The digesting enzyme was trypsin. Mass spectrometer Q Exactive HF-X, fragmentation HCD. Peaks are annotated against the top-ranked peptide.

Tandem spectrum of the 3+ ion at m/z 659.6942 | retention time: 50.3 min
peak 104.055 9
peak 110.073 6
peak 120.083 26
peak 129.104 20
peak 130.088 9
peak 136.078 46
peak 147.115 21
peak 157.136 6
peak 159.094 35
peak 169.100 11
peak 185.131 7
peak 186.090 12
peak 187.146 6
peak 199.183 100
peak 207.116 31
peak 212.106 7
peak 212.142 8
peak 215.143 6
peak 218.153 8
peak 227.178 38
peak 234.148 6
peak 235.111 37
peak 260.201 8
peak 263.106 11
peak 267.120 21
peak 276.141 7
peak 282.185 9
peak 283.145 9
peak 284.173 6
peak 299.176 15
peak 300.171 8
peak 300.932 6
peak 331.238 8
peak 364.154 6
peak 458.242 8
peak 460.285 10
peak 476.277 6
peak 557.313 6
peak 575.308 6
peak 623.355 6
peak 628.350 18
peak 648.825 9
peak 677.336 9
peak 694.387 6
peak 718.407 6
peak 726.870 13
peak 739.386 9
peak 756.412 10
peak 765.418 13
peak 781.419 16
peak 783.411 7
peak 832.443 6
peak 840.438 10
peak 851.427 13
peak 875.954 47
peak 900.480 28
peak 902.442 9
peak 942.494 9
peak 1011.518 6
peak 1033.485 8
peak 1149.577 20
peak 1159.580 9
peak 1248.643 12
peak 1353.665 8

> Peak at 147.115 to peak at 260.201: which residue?
With a residue mass of 113.084, leucine or isoleucine (L/I) matches the gap of 113.086.

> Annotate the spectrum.
147.115 y1, 260.201 y2, 331.238 y3, 460.285 y4, 575.308 y5, 900.480 y8, 1159.580 y10, 648.825 y11++, 1353.665 y12, 677.336 y12++, 726.870 y13++, 783.411 y14++, 840.438 y15++, 875.954 y16++, 227.178 b2, 129.104 y1-H2O, 130.088 y1-NH3, 1011.518 y9-NH3, 199.183 a2, 157.136 internal-IA-CO, 185.131 internal-IA, 186.090 internal-AN, 299.176 internal-IAN, 104.055 imm(M), 110.073 imm(H)

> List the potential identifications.
* LIANIVGHMQPVEDEAIK - confident, 99%

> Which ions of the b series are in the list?
b2.

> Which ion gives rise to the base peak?
m/z 199.183 is labelled a2, which refers to the first 2 residues (LI), charge 1+, minus CO.